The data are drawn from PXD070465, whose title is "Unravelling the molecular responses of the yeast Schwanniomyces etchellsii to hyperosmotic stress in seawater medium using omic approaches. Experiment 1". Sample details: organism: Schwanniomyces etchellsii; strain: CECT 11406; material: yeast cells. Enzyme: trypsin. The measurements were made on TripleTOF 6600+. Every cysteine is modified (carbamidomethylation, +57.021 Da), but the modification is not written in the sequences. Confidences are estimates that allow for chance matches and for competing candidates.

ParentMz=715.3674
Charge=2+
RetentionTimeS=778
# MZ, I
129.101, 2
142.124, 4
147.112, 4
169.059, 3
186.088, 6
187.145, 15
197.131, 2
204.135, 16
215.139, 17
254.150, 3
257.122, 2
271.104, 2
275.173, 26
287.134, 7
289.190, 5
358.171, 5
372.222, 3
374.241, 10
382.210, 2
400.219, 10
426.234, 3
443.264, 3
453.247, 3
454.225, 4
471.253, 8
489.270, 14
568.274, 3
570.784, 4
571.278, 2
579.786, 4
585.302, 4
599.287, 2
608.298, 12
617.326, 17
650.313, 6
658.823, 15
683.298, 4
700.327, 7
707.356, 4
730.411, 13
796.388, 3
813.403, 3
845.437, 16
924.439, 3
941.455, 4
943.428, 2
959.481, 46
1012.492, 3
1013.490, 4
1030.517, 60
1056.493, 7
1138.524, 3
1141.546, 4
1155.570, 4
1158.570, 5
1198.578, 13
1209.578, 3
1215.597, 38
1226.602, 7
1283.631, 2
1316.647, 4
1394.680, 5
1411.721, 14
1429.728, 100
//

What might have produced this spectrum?
#1 LTGQANDLQDVAGK | confident, 99%

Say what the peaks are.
{"1429.728": "precursor", "1030.517": "y10", "959.481": "y9", "1215.597": "y12", "275.173": "y3", "617.326": "y6", "215.139": "b2", "204.135": "y2", "845.437": "y8", "187.145": "a2", "658.823": "y13++", "489.270": "y5", "730.411": "y7", "1198.578": "y12-NH3", "608.298": "y12++", "374.241": "y4", "400.219": "b4", "471.253": "b5", "287.134": "int. TGQ", "700.327": "b7", "1226.602": "b12", "1056.493": "b10", "650.313": "y13-NH3++", "186.088": "int. GQ", "358.171": "int. TGQA", "1158.570": "y11", "1155.570": "b11", "147.112": "y1", "570.784": "y11-H2O++", "1013.490": "y10-NH3", "941.455": "b9", "1141.546": "y11-NH3", "1316.647": "y13", "683.298": "b7-NH3", "585.302": "b6", "454.225": "b5-NH3", "579.786": "y11++", "443.264": "a5", "1138.524": "b11-NH3", "924.439": "b9-NH3", "1209.578": "b12-NH3", "813.403": "b8", "254.150": "b3-H2O", "372.222": "a4", "453.247": "b5-H2O", "568.274": "b6-NH3", "796.388": "b8-NH3", "1012.492": "y10-H2O", "1283.631": "b13", "599.287": "y12-H2O++", "129.101": "y1-H2O", "197.131": "b2-H2O", "257.122": "int. GQA", "382.210": "b4-H2O", "571.278": "y11-NH3++"}